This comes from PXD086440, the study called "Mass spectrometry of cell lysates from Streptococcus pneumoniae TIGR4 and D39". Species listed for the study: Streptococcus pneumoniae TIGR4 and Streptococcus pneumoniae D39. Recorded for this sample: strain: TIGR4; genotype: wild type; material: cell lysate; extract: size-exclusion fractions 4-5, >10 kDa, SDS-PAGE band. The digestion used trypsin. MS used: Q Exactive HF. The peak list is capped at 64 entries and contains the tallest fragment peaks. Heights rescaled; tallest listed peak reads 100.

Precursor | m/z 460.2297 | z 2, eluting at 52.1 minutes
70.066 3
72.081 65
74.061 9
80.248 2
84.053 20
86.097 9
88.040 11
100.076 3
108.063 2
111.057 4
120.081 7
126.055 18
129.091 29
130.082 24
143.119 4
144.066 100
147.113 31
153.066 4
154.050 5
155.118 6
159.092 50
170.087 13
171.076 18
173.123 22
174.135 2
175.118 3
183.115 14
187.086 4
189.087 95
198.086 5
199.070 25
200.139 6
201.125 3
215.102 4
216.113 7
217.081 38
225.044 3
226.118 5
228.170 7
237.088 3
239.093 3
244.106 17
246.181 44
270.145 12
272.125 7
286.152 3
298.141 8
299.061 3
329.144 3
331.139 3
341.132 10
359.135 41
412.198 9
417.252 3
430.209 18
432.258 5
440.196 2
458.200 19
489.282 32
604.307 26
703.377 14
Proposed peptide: DTVDGWVK - 0.99
Calculated monoisotopic mass: 918.4447 Da
Mass error: +0.2 ppm
Backbone bonds with an ion: 6 of 7
From protein: Tyrosine--tRNA ligase (tyrS, Q04I74)
Residues: 92-99
Organism: Streptococcus pneumoniae
Precursor neutral mass: 918.445 Da
Peak identities:
70.066 3 n/a
72.081 65 immonium V
74.061 9 immonium T
80.248 2 n/a
84.053 20 n/a
86.097 9 n/a
88.040 11 a1
100.076 3 n/a
108.063 2 n/a
111.057 4 n/a
120.081 7 n/a
126.055 18 n/a
129.091 29 n/a
130.082 24 n/a
143.119 4 n/a
144.066 100 n/a
147.113 31 y1
153.066 4 n/a
154.050 5 n/a
155.118 6 n/a
159.092 50 immonium W
170.087 13 n/a
171.076 18 n/a
173.123 22 n/a
174.135 2 n/a
175.118 3 n/a
183.115 14 n/a
187.086 4 n/a
189.087 95 a2
198.086 5 n/a
199.070 25 b2-18
200.139 6 n/a
201.125 3 internal TV
215.102 4 internal VD
216.113 7 internal GW-28
217.081 38 b2
225.044 3 n/a
226.118 5 n/a
228.170 7 y2-18
237.088 3 n/a
239.093 3 n/a
244.106 17 internal GW
246.181 44 y2
270.145 12 n/a
272.125 7 internal VDG
286.152 3 n/a
298.141 8 b3-18
299.061 3 n/a
329.144 3 n/a
331.139 3 n/a
341.132 10 n/a
359.135 41 internal DGW
412.198 9 n/a
417.252 3 n/a
430.209 18 n/a
432.258 5 y3
440.196 2 n/a
458.200 19 internal VDGW
489.282 32 y4
604.307 26 y5
703.377 14 y6